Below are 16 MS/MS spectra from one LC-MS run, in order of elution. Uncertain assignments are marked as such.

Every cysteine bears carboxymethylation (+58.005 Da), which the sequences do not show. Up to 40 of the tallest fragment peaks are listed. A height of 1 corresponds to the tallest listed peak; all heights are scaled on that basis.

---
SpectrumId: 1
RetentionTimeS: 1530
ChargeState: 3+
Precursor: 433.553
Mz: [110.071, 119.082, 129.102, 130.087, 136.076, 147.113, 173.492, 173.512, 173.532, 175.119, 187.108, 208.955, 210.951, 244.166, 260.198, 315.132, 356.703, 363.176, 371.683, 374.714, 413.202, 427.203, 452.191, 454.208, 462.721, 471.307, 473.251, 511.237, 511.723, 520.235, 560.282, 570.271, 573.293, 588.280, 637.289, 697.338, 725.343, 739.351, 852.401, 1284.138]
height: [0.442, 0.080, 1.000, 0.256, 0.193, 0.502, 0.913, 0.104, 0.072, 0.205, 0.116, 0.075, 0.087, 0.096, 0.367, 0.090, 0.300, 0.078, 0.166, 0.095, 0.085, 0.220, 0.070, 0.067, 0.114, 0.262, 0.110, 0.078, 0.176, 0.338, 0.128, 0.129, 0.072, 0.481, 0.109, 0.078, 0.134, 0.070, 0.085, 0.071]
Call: RSASAS[Formyl]HQADIK [medium, 70%] or [Formyl]-RSASASHQADIK [very low, 5%] or RS[Formyl]ASASHQADIK [very low, 5%] or RSAS[Formyl]ASHQADIK [very low, 5%]
Same sequence; the site is what is uncertain.
Protein: Delta(14)-sterol reductase LBR (LBR, Q14739) | Location: 96-107 | Measured neutral mass: 1297.637 Da
Fragment matches (best match): 147.113 -> y1, 260.198 -> y2, 473.251 -> b5, 588.280 -> b6, 725.343 -> b7, 363.176 -> b7++, 427.203 -> b8++, 462.721 -> b9++, 520.235 -> b10++, 129.102 -> y1-H2O, 130.087 -> y1-NH3, 570.271 -> b6-H2O, 454.208 -> b9-NH3++, 511.237 -> b10-H2O++, 511.723 -> b10-NH3++, 560.282 -> a6, 315.132 -> internal-QAD, 452.191 -> internal-AS[Formyl]HQ, 110.071 -> immonium H

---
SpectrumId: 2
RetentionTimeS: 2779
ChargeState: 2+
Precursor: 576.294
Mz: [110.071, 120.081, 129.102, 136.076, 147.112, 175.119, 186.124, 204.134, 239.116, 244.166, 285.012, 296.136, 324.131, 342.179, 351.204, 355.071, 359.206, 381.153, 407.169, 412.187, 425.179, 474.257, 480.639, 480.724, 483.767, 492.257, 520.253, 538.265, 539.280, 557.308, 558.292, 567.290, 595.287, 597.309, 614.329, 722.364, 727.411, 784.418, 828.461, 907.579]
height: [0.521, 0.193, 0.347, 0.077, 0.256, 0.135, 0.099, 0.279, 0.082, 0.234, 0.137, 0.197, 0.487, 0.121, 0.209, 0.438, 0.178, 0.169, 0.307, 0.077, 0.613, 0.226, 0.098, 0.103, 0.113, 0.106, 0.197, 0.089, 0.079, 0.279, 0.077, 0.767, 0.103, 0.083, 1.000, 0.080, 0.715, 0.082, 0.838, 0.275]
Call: [Formyl]-SAHTLGPTPSR [medium, 80%] or S[Formyl]AHTLGPTPSR [very low, 5%]
Same sequence; the site is what is uncertain.
Protein: Treacle protein (TCOF1, Q13428) | Location: 1168-1178 | Measured neutral mass: 1150.573 Da
Fragment matches (best match): 175.119 -> y1, 359.206 -> y3, 557.308 -> y5, 614.329 -> y6, 727.411 -> y7, 828.461 -> y8, 324.131 -> b3, 425.179 -> b4, 538.265 -> b5, 595.287 -> b6, 342.179 -> y3-NH3, 474.257 -> y9-H2O++, 407.169 -> b4-H2O, 520.253 -> b5-H2O, 296.136 -> a3, 567.290 -> precursor-H2O++, 239.116 -> internal-HT, 110.071 -> immonium H

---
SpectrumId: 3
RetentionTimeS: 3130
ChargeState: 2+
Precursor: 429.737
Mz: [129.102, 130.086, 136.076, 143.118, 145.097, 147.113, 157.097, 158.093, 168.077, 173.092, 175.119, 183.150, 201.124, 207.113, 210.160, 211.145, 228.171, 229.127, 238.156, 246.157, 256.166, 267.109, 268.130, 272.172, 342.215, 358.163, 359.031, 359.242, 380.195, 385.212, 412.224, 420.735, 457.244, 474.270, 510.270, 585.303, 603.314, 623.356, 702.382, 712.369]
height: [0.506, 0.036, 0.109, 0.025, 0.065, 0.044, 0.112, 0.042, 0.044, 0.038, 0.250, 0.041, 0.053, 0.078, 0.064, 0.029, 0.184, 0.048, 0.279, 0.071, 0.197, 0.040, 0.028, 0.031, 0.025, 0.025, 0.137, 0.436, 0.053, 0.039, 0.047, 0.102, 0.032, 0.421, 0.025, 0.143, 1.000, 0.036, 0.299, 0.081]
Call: [Formyl]-KVEDLAR [medium, 75%] or K[Formyl]VEDLAR [very low, 15%]
Same sequence; the site is what is uncertain.
Protein: ATP-dependent RNA helicase DDX18 (DDX18, Q9NVP1) | Location: 370-376 | Measured neutral mass: 857.459 Da
Fragment matches (best match): 175.119 -> y1, 246.157 -> y2, 359.242 -> y3, 474.270 -> y4, 603.314 -> y5, 702.382 -> y6, 157.097 -> b1, 256.166 -> b2, 385.212 -> b3, 158.093 -> y1-NH3, 229.127 -> y2-NH3, 342.215 -> y3-NH3, 457.244 -> y4-NH3, 585.303 -> y5-H2O, 238.156 -> b2-H2O, 129.102 -> a1, 228.171 -> a2, 420.735 -> precursor-H2O++, 358.163 -> internal-EDL

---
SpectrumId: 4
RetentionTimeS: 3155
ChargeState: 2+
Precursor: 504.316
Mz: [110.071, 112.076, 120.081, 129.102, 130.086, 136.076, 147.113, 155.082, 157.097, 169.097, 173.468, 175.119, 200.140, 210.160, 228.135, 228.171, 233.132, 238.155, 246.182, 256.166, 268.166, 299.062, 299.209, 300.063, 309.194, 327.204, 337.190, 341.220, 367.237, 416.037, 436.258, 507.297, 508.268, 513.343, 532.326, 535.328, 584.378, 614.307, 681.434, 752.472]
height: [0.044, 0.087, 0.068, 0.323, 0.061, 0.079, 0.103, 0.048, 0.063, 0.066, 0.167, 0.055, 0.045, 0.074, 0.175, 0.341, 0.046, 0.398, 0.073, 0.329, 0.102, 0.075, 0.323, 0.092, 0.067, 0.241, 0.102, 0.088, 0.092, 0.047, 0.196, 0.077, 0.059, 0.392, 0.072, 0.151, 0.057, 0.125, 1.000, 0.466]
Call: [Formyl]-KVAPAPAVVK [medium, 80%] or K[Formyl]VAPAPAVVK [very low, 10%]
Same sequence; the site is what is uncertain.
Protein: Large ribosomal subunit protein eL8 (RPL7A, P62424) | Location: 11-20 | Measured neutral mass: 1006.617 Da
Fragment matches (best match): 147.113 -> y1, 246.182 -> y2, 513.343 -> y5, 584.378 -> y6, 681.434 -> y7, 341.220 -> y7++, 752.472 -> y8, 157.097 -> b1, 256.166 -> b2, 327.204 -> b3, 130.086 -> y1-NH3, 238.155 -> b2-H2O, 309.194 -> b3-H2O, 129.102 -> a1, 228.171 -> a2, 299.209 -> a3, 169.097 -> internal-AP, 268.166 -> internal-VAP, 337.190 -> internal-APAP, 367.237 -> internal-PAVV, 436.258 -> internal-PAPAV, 535.328 -> internal-PAPAVV

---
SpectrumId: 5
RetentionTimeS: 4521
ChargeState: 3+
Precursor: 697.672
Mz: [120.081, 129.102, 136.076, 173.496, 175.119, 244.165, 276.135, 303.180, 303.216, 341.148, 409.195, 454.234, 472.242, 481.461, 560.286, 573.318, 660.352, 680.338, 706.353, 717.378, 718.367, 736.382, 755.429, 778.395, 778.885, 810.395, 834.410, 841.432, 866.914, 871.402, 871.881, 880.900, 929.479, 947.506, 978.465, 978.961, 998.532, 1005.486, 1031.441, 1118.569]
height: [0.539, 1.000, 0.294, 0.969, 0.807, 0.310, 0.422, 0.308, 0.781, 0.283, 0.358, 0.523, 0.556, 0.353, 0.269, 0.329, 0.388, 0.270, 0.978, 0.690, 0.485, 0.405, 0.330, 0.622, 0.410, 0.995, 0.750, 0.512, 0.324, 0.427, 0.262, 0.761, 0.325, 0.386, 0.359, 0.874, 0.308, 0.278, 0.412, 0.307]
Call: [Formyl]-SDKLPEEM[Oxidation]GLLQGSSGDKR [very low, 35%] or S[Formyl]DKLPEEM[Oxidation]GLLQGSSGDKR [very low, 5%] or none of these [low, 60%]
Same sequence; the site is what is uncertain.
Measured neutral mass: 2089.994 Da
Fragment matches (best match): 175.119 -> y1, 303.216 -> y2, 706.353 -> y7, 834.410 -> y8, 810.395 -> y15++, 472.242 -> b4, 1031.441 -> b9, 409.195 -> y8-NH3++, 929.479 -> y9-H2O, 778.395 -> y15-CH4SO++, 341.148 -> b3-H2O, 454.234 -> b4-H2O

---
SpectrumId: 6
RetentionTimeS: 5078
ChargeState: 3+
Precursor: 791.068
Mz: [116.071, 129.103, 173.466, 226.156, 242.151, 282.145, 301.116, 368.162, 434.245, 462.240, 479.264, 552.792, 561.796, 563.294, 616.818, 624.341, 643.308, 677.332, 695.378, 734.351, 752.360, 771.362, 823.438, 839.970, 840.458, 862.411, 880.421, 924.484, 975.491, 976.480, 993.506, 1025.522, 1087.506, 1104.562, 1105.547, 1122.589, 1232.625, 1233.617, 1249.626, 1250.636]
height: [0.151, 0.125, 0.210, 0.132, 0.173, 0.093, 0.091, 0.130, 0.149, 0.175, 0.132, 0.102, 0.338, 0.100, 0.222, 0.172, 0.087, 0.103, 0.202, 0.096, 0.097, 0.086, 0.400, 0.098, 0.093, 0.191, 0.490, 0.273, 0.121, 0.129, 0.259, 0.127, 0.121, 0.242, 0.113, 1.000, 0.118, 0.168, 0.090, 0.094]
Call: QPGPVTN[Deamidated]GQLQQPTTGAASGGYIK [fairly high, 90%]
Protein: Synaptosomal-associated protein 23 (SNAP23, O00161) | Location: 118-141 | Measured neutral mass: 2370.182 Da
Fragment matches: 624.341 -> y6, 695.378 -> y7, 823.438 -> y9, 924.484 -> y10, 1025.522 -> y11, 1122.589 -> y12, 561.796 -> y12++, 1250.636 -> y13, 479.264 -> b5, 752.360 -> b8, 880.421 -> b9, 993.506 -> b10, 1249.626 -> b12, 129.103 -> y1-H2O, 1105.547 -> y12-NH3, 552.792 -> y12-H2O++, 1232.625 -> y13-H2O, 1233.617 -> y13-NH3, 616.818 -> y13-H2O++, 462.240 -> b5-NH3, 677.332 -> b7-H2O, 734.351 -> b8-H2O, 862.411 -> b9-H2O, 975.491 -> b10-H2O, 976.480 -> b10-NH3, 242.151 -> internal-QL, 301.116 -> internal-N[Deamidated]GQ

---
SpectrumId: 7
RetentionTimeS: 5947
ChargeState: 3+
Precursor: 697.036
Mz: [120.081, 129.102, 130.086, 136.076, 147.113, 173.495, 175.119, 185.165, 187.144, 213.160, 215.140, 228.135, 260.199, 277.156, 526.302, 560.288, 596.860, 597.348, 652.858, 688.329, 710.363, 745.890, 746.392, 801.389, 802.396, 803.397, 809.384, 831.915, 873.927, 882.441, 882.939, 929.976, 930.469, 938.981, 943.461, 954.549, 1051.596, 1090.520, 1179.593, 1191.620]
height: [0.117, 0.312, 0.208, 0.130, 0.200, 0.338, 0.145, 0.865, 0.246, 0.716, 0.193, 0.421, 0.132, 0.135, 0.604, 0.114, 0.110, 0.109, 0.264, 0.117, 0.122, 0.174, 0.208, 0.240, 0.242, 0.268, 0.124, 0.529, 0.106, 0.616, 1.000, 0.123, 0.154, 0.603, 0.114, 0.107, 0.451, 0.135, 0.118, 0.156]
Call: IVITGDADID[Dehydrated]HDQALAQAIK [low, 40%] or IVITGDADIDHD[Dehydrated]QALAQAIK [low, 40%] or none of these [very low, 20%]
Same sequence; the site is what is uncertain.
Protein: Band 4.1-like protein 3 (EPB41L3, Q9Y2J2) | Location: 1039-1058 | Measured neutral mass: 2088.086 Da
Fragment matches (best match): 147.113 -> y1, 260.199 -> y2, 1191.620 -> y11, 652.858 -> y12++, 710.363 -> y13++, 745.890 -> y14++, 803.397 -> y15++, 831.915 -> y16++, 882.441 -> y17++, 938.981 -> y18++, 213.160 -> b2, 688.329 -> b13++, 129.102 -> y1-H2O, 130.086 -> y1-NH3, 873.927 -> y17-NH3++, 929.976 -> y18-H2O++, 930.469 -> y18-NH3++, 185.165 -> a2, 187.144 -> internal-IT-CO, 215.140 -> internal-IT, 746.392 -> y14++ iso1, 882.939 -> y17++ iso1

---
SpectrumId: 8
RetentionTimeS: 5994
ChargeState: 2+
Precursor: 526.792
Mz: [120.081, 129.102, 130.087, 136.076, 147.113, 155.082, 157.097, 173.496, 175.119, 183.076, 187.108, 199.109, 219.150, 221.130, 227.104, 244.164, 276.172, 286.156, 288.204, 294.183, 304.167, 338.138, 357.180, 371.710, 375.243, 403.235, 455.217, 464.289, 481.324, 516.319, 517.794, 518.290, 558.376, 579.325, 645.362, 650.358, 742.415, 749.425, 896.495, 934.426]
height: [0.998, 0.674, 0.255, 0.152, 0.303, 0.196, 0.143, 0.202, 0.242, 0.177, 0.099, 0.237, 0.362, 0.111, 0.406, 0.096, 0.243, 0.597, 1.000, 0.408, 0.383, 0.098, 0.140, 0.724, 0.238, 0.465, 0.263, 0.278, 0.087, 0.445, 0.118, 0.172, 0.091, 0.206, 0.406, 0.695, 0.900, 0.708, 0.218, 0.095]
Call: [Formyl]-KFVADGIFK [fairly high, 90%]
Protein: Small ribosomal subunit protein uS3 (RPS3, P23396) | Location: 10-18 | Measured neutral mass: 1051.569 Da
Fragment matches: 147.113 -> y1, 294.183 -> y2, 464.289 -> y4, 579.325 -> y5, 650.358 -> y6, 749.425 -> y7, 896.495 -> y8, 157.097 -> b1, 304.167 -> b2, 403.235 -> b3, 130.087 -> y1-NH3, 286.156 -> b2-H2O, 129.102 -> a1, 276.172 -> a2, 375.243 -> a3, 517.794 -> precursor-H2O++, 518.290 -> precursor-NH3++, 357.180 -> internal-ADGI, 120.081 -> immonium F

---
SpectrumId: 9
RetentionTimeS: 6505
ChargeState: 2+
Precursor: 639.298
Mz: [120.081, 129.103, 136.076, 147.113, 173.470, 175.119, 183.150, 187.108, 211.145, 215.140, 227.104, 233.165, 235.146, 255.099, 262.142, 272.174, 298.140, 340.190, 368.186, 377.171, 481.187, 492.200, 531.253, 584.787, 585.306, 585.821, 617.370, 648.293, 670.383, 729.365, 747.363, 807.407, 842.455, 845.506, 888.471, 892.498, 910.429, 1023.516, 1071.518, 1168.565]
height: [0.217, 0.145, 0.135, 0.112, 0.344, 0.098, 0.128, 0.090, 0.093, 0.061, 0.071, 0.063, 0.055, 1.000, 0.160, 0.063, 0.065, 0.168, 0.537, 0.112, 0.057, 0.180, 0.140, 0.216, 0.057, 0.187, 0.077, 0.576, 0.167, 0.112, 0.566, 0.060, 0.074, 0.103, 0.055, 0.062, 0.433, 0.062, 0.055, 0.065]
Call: [Formyl]-EPLYVGVDDDK [fairly high, 90%]
Protein: ATP-dependent RNA helicase DDX18 (DDX18, Q9NVP1) | Location: 382-392 | Measured neutral mass: 1276.581 Da
Fragment matches: 147.113 -> y1, 262.142 -> y2, 377.171 -> y3, 492.200 -> y4, 648.293 -> y6, 747.363 -> y7, 910.429 -> y8, 1023.516 -> y9, 255.099 -> b2, 368.186 -> b3, 531.253 -> b4, 129.103 -> y1-H2O, 227.104 -> a2, 340.190 -> a3, 183.150 -> internal-PL-CO, 211.145 -> internal-PL, 136.076 -> immonium Y

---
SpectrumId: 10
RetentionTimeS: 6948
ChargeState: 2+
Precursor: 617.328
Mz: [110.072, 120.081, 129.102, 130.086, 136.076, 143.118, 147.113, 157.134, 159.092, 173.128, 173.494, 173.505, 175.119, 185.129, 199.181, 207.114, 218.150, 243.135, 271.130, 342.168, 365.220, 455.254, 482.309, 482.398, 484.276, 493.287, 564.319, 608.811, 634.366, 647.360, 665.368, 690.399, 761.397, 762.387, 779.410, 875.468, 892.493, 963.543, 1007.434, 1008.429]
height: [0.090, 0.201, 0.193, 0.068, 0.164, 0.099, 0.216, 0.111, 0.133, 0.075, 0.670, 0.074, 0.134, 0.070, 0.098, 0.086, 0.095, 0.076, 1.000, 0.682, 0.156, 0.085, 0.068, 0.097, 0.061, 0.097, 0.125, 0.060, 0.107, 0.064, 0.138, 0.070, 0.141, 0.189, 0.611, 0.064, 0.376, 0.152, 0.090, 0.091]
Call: [Formyl]-ELALNTAQFAK [fairly high, 90%]
Protein: Sorting nexin-1 (SNX1, Q13596) | Location: 339-349 | Measured neutral mass: 1232.641 Da
Fragment matches: 147.113 -> y1, 218.150 -> y2, 365.220 -> y3, 493.287 -> y4, 564.319 -> y5, 665.368 -> y6, 779.410 -> y7, 892.493 -> y8, 963.543 -> y9, 271.130 -> b2, 342.168 -> b3, 455.254 -> b4, 129.102 -> y1-H2O, 130.086 -> y1-NH3, 647.360 -> y6-H2O, 761.397 -> y7-H2O, 762.387 -> y7-NH3, 875.468 -> y8-NH3, 243.135 -> a2, 608.811 -> precursor-NH3++, 157.134 -> internal-LA-CO, 185.129 -> internal-LA, 120.081 -> immonium F

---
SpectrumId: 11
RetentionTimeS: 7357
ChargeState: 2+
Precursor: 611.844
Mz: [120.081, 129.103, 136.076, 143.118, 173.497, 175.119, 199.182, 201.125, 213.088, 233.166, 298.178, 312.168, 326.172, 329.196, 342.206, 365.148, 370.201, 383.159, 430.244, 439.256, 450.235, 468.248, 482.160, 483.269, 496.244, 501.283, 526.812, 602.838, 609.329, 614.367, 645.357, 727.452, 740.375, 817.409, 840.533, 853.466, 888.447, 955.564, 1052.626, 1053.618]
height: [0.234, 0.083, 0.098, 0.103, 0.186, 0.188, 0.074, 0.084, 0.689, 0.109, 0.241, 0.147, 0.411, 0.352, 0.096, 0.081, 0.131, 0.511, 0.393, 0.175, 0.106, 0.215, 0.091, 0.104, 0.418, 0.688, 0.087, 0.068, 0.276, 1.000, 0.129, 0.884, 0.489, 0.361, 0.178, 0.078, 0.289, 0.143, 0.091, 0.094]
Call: [Formyl]-AAPDILIATPGR [fairly high, 90%]
Protein: Probable ATP-dependent RNA helicase DDX27 (DDX27, Q96GQ7) | Location: 307-318 | Measured neutral mass: 1221.673 Da
Fragment matches: 175.119 -> y1, 329.196 -> y3, 430.244 -> y4, 501.283 -> y5, 614.367 -> y6, 727.452 -> y7, 840.533 -> y8, 955.564 -> y9, 1052.626 -> y10, 526.812 -> y10++, 383.159 -> b4, 496.244 -> b5, 609.329 -> b6, 312.168 -> y3-NH3, 483.269 -> y5-H2O, 365.148 -> b4-H2O, 468.248 -> a5, 602.838 -> precursor-H2O++, 213.088 -> internal-PD, 326.172 -> internal-PDI, 342.206 -> internal-DIL, 439.256 -> internal-PDIL

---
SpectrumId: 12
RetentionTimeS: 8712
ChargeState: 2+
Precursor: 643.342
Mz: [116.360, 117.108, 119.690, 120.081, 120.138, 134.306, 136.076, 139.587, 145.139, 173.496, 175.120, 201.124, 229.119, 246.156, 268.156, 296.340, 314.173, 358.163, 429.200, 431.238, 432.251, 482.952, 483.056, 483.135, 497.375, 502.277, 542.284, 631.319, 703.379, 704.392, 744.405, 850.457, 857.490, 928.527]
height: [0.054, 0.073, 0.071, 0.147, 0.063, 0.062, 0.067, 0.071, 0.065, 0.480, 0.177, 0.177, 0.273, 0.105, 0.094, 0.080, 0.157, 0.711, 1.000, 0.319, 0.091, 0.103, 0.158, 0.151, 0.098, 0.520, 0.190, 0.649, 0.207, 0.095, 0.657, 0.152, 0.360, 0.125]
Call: [Formyl]-SIEALLEAGQAR [fairly high, 85%] or none of these [very low, 15%]
Protein: Ribosome-binding protein 1 (RRBP1, Q9P2E9) | Location: 959-970 | Measured neutral mass: 1284.669 Da
Fragment matches: 175.120 -> y1, 246.156 -> y2, 431.238 -> y4, 502.277 -> y5, 631.319 -> y6, 744.405 -> y7, 857.490 -> y8, 928.527 -> y9, 229.119 -> b2, 358.163 -> b3, 429.200 -> b4, 542.284 -> b5, 201.124 -> a2, 314.173 -> internal-IEA

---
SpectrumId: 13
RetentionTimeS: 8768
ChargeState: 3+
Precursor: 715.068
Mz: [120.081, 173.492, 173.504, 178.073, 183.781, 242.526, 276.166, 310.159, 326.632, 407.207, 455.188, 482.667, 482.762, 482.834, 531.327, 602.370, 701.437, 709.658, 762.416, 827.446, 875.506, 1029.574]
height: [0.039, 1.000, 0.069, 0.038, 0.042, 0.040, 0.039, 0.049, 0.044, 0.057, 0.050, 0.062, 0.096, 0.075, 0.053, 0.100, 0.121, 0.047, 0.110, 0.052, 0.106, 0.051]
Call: [Formyl]-IHQIELIPNDQLVAVISGR [low, 40%] or none of these [low, 60%]
Measured neutral mass: 2142.182 Da
Fragment matches: 531.327 -> y5, 602.370 -> y6, 701.437 -> y7, 407.207 -> b3, 762.416 -> b6, 875.506 -> b7

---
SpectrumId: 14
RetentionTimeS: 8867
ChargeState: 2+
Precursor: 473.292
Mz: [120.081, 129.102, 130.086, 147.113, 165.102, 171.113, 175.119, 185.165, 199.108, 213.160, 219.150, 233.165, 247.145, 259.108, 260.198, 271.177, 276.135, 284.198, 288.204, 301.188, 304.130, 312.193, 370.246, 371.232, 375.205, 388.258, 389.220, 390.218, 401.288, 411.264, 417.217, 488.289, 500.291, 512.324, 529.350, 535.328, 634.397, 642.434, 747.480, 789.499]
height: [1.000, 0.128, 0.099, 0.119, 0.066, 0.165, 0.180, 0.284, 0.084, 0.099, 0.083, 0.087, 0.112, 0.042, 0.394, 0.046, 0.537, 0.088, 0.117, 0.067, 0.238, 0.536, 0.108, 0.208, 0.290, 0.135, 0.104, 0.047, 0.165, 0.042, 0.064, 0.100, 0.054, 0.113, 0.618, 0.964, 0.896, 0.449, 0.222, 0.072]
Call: [Formyl]-GILVFQLK [fairly high, 90%]
Protein: Afadin (AFDN, P55196) | Location: 337-344 | Measured neutral mass: 944.569 Da
Fragment matches: 147.113 -> y1, 260.198 -> y2, 388.258 -> y3, 535.328 -> y4, 634.397 -> y5, 747.480 -> y6, 199.108 -> b2, 312.193 -> b3, 411.264 -> b4, 129.102 -> y1-H2O, 130.086 -> y1-NH3, 370.246 -> y3-H2O, 371.232 -> y3-NH3, 171.113 -> a2, 284.198 -> a3, 185.165 -> internal-LV-CO, 213.160 -> internal-LV, 219.150 -> internal-VF-CO, 247.145 -> internal-VF, 276.135 -> internal-FQ, 375.205 -> internal-VFQ, 389.220 -> internal-FQL, 488.289 -> internal-LVFQ, 120.081 -> immonium F

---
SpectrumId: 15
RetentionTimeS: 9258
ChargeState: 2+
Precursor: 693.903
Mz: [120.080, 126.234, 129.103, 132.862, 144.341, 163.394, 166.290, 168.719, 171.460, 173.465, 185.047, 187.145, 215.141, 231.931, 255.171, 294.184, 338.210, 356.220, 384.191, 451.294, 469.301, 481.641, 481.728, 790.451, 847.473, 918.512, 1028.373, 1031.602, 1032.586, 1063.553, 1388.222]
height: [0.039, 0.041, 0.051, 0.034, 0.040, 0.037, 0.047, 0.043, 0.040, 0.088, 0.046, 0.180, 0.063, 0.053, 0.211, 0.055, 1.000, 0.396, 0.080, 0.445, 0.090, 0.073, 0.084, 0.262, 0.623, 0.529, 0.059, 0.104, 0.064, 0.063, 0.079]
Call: [Formyl]-IITLAGPTNAIFK [fairly high, 90%]
Protein: Poly(rC)-binding protein 2 (PCBP2, Q15366) | Location: 58-70 | Measured neutral mass: 1385.791 Da
Fragment matches: 294.184 -> y2, 790.451 -> y7, 847.473 -> y8, 918.512 -> y9, 1031.602 -> y10, 255.171 -> b2, 356.220 -> b3, 469.301 -> b4, 129.103 -> y1-H2O, 338.210 -> b3-H2O, 451.294 -> b4-H2O, 187.145 -> internal-IT-CO, 215.141 -> internal-IT, 384.191 -> internal-PTNA, 120.080 -> immonium F

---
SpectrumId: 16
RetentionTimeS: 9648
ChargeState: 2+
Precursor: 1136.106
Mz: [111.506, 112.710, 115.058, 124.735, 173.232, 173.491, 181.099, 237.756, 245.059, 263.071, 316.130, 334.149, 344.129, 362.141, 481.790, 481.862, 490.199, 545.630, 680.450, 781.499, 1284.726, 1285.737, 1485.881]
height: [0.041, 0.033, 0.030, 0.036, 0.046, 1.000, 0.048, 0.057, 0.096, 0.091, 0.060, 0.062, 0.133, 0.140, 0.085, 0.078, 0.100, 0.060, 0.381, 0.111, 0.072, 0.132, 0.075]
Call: [Formyl]-M[Oxidation]SVQPTVSLGGFEITPPVVLR [very low, 35%] or none of these [medium, 65%]
Measured neutral mass: 2270.197 Da
Fragment matches: 680.450 -> y6, 781.499 -> y7, 263.071 -> b2, 362.141 -> b3, 490.199 -> b4, 245.059 -> b2-H2O, 344.129 -> b3-H2O

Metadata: The sample was obtained from Homo sapiens. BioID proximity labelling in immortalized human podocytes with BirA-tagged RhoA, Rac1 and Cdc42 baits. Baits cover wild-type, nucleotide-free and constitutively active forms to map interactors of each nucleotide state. Sample conditions: material: immortalized podocytes, streptavidin pulldown; treatment: BioID bait Cdc42; genotype: wild type. Digest: trypsin. The spectra were recorded on Orbitrap Fusion.